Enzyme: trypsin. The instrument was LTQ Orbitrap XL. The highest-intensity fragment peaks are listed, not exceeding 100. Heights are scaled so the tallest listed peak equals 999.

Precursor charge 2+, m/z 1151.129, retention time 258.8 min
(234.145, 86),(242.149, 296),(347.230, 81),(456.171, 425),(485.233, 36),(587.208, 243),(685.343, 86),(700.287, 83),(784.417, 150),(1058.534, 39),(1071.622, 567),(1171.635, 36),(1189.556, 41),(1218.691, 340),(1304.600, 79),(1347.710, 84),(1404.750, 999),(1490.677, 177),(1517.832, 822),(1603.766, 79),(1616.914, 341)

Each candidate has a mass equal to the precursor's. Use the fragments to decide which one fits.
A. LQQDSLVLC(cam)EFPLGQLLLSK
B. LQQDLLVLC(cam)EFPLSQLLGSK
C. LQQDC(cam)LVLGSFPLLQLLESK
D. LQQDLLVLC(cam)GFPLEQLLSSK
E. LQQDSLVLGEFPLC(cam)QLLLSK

LQQDSLVLGEFPLC(cam)QLLLSK, option E.

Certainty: secure, 99%
What each peak is: 234.145 = y2; 347.230 = y3; 1071.622 = y9; 1218.691 = y10; 1347.710 = y11; 1404.750 = y12; 1517.832 = y13; 1616.914 = y14; 242.149 = b2; 485.233 = b4; 685.343 = b6; 784.417 = b7